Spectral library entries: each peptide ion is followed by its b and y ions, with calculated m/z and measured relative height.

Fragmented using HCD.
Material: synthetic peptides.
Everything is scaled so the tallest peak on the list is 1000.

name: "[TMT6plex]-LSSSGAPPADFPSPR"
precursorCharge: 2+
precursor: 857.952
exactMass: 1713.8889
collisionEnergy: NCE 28
MZ: [175.119, 272.172, 343.254, 430.286, 456.257, 517.318, 603.325, 661.372, 718.352, 732.409, 829.462, 886.442, 983.495, 997.552, 1111.553, 1112.578, 1198.585, 1259.647, 1285.617, 1372.649]
RelativeIntensity: [10, 30, 140, 60, 50, 40, 1000, 60, 10, 340, 20, 20, 150, 10, 40, 390, 20, 30, 20, 50]
annotation: ["y1", "y2", "b1", "b2", "y4", "b3", "y5", "b5", "y6", "b6", "b7", "y8", "y9", "b9", "y11", "b10", "y12", "b11", "y13", "y14"]

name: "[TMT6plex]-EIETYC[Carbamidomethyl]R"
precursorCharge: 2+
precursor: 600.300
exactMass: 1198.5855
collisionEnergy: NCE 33
MZ: [175.119, 335.150, 359.213, 472.297, 599.261, 601.339, 702.387, 728.303, 841.387, 865.450, 1025.481]
RelativeIntensity: [750, 70, 510, 250, 490, 610, 1000, 160, 430, 430, 250]
annotation: ["y1", "y2", "b1", "b2", "y4", "b3", "b4", "y5", "y6", "b5", "b6"]

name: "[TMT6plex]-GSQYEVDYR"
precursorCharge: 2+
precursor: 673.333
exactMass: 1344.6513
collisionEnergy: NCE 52
MZ: [175.119, 287.192, 338.182, 374.224, 502.282, 665.346, 794.388]
RelativeIntensity: [850, 150, 1000, 210, 320, 70, 40]
annotation: ["y1", "b1", "y2", "b2", "b3", "b4", "b5"]

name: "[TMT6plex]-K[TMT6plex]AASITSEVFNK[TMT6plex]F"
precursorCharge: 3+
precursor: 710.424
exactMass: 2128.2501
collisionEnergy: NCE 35
MZ: [166.086, 294.218, 329.736, 365.255, 408.771, 465.313, 515.837, 523.344, 559.353, 587.428, 623.874, 637.387, 658.465, 673.408, 729.502, 746.942, 784.456, 803.964, 816.534, 883.524, 929.618, 1012.567, 1030.666, 1099.599, 1117.698, 1200.646, 1246.741, 1313.730, 1345.809, 1400.762]
RelativeIntensity: [20, 50, 70, 190, 510, 340, 430, 190, 270, 40, 1000, 350, 30, 390, 40, 70, 450, 40, 70, 170, 50, 60, 30, 90, 20, 80, 60, 10, 20, 10]
annotation: ["y1", "b1++", "b2++", "b3++", "b4++", "b5++", "b6++", "y2", "b7++", "b1", "b8++", "y3", "b2", "b9++", "b3", "b10++", "y4", "b11++", "b4", "y5", "b5", "y6", "b6", "y7", "b7", "y8", "b8", "y9", "b9", "y10"]

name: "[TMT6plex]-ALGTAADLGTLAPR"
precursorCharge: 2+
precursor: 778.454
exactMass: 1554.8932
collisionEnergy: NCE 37
MZ: [175.119, 272.172, 301.207, 343.209, 414.291, 456.293, 471.313, 557.341, 572.361, 614.362, 643.398, 714.435, 727.446, 829.462, 842.473, 913.510, 942.546, 984.547, 999.567, 1085.595, 1100.615, 1142.616, 1213.699, 1255.700, 1284.736]
RelativeIntensity: [110, 250, 740, 120, 320, 70, 170, 30, 180, 90, 180, 130, 1000, 690, 70, 80, 80, 100, 90, 70, 120, 260, 40, 190, 50]
annotation: ["y1", "y2", "b1", "y3", "b2", "y4", "b3", "y5", "b4", "y6", "b5", "b6", "y7", "b7", "y8", "y9", "b8", "y10", "b9", "y11", "b10", "y12", "b11", "y13", "b12"]

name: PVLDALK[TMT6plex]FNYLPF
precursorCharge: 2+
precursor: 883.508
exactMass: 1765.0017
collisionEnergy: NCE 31
MZ: [166.086, 197.128, 263.139, 310.213, 376.223, 425.239, 483.813, 496.277, 557.347, 609.361, 614.369, 695.900, 752.442, 966.619, 1113.687, 1227.730, 1390.793, 1503.877]
RelativeIntensity: [30, 220, 1000, 120, 80, 180, 160, 90, 60, 40, 320, 360, 80, 210, 70, 80, 190, 220]
annotation: ["y1", "b2", "y2", "b3", "y3", "b4", "b7++", "b5", "b8++", "b6", "b9++", "b10++", "b11++", "b7", "b8", "b9", "b10", "b11"]

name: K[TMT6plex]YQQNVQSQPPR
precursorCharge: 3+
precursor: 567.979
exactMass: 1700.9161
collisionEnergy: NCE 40
MZ: [175.119, 185.116, 261.168, 272.172, 325.197, 369.224, 389.226, 446.248, 495.782, 497.283, 521.328, 584.315, 649.387, 712.374, 777.446, 811.442, 891.489, 925.485, 990.557, 1053.544]
RelativeIntensity: [240, 20, 20, 100, 60, 510, 30, 30, 40, 80, 1000, 430, 370, 660, 100, 230, 110, 270, 30, 120]
annotation: ["y1", "y3++", "b2++", "y2", "b3++", "y3", "b4++", "b5++", "b6++", "y4", "b2", "y5", "b3", "y6", "b4", "y7", "b5", "y8", "b6", "y9"]

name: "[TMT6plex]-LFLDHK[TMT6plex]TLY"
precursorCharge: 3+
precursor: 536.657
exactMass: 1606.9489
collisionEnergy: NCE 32
MZ: [182.081, 295.165, 343.254, 396.213, 428.250, 445.768, 490.323, 503.282, 603.407, 606.879, 633.358, 657.403, 713.945, 718.434, 753.471, 855.493, 1005.557]
RelativeIntensity: [64, 32, 48, 16, 445, 95, 159, 16, 127, 365, 16, 95, 32, 1000, 238, 32, 32]
annotation: ["y1", "y2", "b1", "y3", "b5++", "y5++", "b2", "y6++", "b3", "b6++", "y8++", "b7++", "b8++", "b4", "y4", "b5", "y6"]

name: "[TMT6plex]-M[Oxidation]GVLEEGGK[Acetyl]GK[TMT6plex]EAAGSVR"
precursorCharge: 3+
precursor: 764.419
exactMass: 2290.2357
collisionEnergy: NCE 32
MZ: [175.119, 274.187, 361.219, 377.206, 418.241, 434.227, 489.278, 523.811, 533.295, 552.322, 560.315, 594.810, 637.375, 646.380, 665.886, 689.358, 694.396, 758.918, 775.422, 801.950, 823.439, 866.471, 879.981, 901.990, 904.465, 929.515, 937.508, 958.026, 966.019, 1009.535, 1059.069, 1103.637]
RelativeIntensity: [650, 70, 50, 270, 130, 50, 100, 70, 170, 190, 310, 30, 90, 100, 120, 90, 1000, 570, 130, 80, 150, 120, 210, 50, 110, 50, 80, 360, 40, 70, 100, 50]
annotation: ["y1", "y2", "y3", "b1", "y4", "b2", "y5", "y8++", "b3", "y9++", "y6", "b9++", "y10++", "b4", "y11++", "y7", "y12++", "y13++", "b5", "b11++", "y14++", "b12++", "y15++", "b13++", "b6", "y16++", "b14++", "y17++", "b15++", "b16++", "b17++", "y9"]

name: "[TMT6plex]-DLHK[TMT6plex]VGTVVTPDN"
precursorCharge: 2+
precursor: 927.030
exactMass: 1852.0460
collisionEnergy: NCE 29
MZ: [133.061, 248.088, 345.140, 345.197, 446.188, 458.281, 554.848, 595.340, 605.371, 654.906, 704.440, 754.964, 803.490, 861.004, 952.598, 1051.666, 1209.736, 1308.804, 1407.872, 1508.920]
RelativeIntensity: [30, 70, 430, 270, 200, 120, 90, 70, 390, 800, 1000, 940, 30, 510, 130, 100, 30, 80, 110, 70]
annotation: ["y1", "y2", "y3", "b1", "y4", "b2", "b6++", "b3", "b7++", "b8++", "b9++", "b10++", "b11++", "b12++", "b4", "b5", "b7", "b8", "b9", "b10"]